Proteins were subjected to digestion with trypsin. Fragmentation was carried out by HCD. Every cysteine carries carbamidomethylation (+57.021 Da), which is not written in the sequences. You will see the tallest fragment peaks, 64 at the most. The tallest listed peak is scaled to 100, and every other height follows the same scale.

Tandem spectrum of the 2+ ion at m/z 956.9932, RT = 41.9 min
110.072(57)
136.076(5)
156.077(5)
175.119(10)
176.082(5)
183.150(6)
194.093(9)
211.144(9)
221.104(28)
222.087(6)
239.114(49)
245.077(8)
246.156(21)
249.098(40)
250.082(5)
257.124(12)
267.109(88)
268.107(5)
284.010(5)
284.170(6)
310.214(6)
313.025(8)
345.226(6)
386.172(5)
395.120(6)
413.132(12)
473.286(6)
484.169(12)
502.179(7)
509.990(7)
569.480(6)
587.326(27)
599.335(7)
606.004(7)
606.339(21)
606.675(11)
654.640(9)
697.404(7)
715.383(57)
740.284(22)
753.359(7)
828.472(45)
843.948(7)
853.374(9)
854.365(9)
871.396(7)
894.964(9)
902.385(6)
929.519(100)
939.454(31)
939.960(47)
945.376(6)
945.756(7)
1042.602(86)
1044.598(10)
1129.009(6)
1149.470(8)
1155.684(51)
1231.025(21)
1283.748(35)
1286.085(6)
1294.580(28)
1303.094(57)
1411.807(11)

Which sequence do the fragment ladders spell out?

For precursor m/z 956.9932 and charge 2+: neutral mass 1911.972 Da.

Reading from the C-terminal end, the y series starts at water plus a proton (19.018):
y1 175.119: +156.101 = R
y2 246.156: +71.037 = A
y3 345.226: +99.070 = V
y4 473.286: +128.060 = Q
y5 587.326: +114.040 = N
y6 715.383: +128.057 = Q
y7 828.472: +113.089 = L/I
y8 929.519: +101.047 = T
y9 1042.602: +113.083 = L/I
y10 1155.684: +113.082 = L/I
y11 1283.748: +128.064 = Q
y12 1411.807: +128.059 = Q
From the final y ion to the whole peptide (MH+): 501.17 = a gap that this step does not resolve

b series, N-terminal residue first, counted from a proton (1.007):
b2 245.077: +244.070 = maybe D + E, or M(+15.99) + P; order not shown
b 502.179: +257.102 = maybe A + W, or C(+57.02) + P, or E + Q; order not shown

So far the sequence reads <gap 244.070><gap 257.102>QQLLTLQNQVAR, with masses in place of the unread parts. Leu and Ile weigh the same, so both are written L.

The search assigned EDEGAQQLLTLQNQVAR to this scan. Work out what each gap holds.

The gap of 244.070 is ED, calculated 244.070.
The gap of 257.102 is EGA, calculated 257.101.
Its calculated mass is 1911.965 Da, and the precursor gives 1911.972.

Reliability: 0.99
Peak labels: y1 (175.119), b2 (245.077), y2 (246.156), QQ internal (257.124), y3 (345.226), b4-H2O (413.132), y4 (473.286), b5-H2O (484.169), b5 (502.179), y5 (587.326), y12-H2O++ (697.404), y6 (715.383), b7-H2O (740.284), y7 (828.472), b8-H2O (853.374), b8-NH3 (854.365), y8 (929.519), y9 (1042.602), y10 (1155.684), y11 (1283.748), y12 (1411.807)